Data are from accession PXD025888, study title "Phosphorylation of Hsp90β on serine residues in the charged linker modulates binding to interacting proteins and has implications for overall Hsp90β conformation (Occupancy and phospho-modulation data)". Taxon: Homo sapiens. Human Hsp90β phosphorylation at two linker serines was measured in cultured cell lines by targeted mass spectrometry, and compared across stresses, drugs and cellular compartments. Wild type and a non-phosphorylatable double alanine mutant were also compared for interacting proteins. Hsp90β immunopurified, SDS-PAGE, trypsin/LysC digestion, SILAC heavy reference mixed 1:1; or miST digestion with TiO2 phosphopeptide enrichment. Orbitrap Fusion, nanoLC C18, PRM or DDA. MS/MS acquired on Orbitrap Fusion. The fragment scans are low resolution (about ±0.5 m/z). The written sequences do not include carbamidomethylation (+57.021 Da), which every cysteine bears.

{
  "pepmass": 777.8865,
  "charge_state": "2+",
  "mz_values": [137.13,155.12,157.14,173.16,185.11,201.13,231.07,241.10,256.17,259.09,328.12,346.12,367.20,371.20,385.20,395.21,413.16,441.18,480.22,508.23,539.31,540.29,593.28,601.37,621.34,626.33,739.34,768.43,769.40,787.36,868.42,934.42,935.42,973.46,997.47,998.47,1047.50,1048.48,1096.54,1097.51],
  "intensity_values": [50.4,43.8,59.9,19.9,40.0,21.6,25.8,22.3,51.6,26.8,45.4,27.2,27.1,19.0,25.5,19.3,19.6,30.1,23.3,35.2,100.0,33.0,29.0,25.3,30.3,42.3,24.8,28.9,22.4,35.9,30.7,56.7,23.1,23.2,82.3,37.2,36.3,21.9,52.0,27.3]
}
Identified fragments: 155.12 (y1 +K[Label:13C(6)15N(2)]) | 371.20 (y3 +SE) | 539.31 (y5 +PA) | 626.33 (y6 +S) | 739.34 (y7 +L) | 868.42 (y8 +E) | 997.47 (y9 +E) | 1096.54 (y10 +V) | 259.09 (b2 +EE) | 346.12 (b3 +S) | 137.13 (y1-H2O) | 241.10 (b2-H2O) | 328.12 (b3-H2O) | 441.18 (b4-H2O) | 231.07 (a2) | 540.29 (y5 iso1) | 998.47 (y9 iso1) | 1097.51 (y10 iso1)
Top candidate: EESLVEELSPASEK[Label:13C(6)15N(2)]
Conf.: 99%
Runners-up: none in contention
Elemental formula: C59[13C]6H107N13[15N]2O28; Monoisotopic mass: 1553.7552 Da; Precursor error: +2.1 ppm; Bonds covered: 10 of 13; Neutral mass: 1553.758 Da; Residues whose order the peaks leave open: P10-A11, S12-E13